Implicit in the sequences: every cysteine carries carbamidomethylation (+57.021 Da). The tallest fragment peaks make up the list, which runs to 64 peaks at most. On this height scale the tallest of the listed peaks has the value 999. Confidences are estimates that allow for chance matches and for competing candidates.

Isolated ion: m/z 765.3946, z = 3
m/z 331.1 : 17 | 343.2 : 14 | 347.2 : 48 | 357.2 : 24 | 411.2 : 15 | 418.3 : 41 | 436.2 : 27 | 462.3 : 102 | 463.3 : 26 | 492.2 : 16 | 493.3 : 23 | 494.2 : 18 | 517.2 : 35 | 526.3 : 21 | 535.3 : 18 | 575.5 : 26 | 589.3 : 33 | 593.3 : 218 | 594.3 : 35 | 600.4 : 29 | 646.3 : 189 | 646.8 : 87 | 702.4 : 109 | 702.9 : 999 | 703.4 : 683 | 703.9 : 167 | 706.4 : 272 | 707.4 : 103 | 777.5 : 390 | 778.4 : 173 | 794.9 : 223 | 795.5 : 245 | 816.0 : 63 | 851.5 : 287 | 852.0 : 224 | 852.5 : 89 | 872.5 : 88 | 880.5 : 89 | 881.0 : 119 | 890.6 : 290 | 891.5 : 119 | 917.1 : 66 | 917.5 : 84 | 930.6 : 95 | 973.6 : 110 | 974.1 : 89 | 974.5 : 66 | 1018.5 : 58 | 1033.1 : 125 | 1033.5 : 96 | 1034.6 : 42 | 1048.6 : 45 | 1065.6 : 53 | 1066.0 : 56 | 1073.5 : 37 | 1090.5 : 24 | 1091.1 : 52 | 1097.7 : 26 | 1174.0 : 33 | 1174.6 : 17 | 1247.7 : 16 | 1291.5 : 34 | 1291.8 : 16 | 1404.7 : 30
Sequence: (+43.01)-ASFSVEDLRENLLALMDSLK
P(correct): 0.80
Peak labels: 347.2 -> y_3, 418.3 -> b_4-H2O, 436.2 -> b_4, 462.3 -> y_4, 463.3 -> y_4 isotope, 517.2 -> b_5-H2O, 535.3 -> b_5, 589.3 -> b_10++, 593.3 -> y_5, 594.3 -> y_5 isotope, 646.3 -> b_11++ or b_6-H2O, 702.9 -> b_12++, 706.4 -> y_6, 707.4 -> y_6 isotope, 777.5 -> y_7, 778.4 -> y_7 isotope, 794.9 -> b_14++, 816.0 -> y_14++, 851.5 -> b_15++, 880.5 -> y_15++, 890.6 -> y_8, 891.5 -> y_8 isotope, 917.1 -> b_16++, 973.6 -> y_17++, 1048.6 -> b_9, 1065.6 -> b_19-H2O++, 1090.5 -> y_19++, 1291.5 -> b_11, 1404.7 -> b_12

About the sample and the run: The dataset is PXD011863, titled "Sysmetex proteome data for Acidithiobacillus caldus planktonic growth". Sample species: Acidithiobacillus caldus. Proteolytic enzyme: trypsin. Instrument for these spectra: LTQ Orbitrap Elite. The fragment scans are low resolution (about ±0.5 m/z).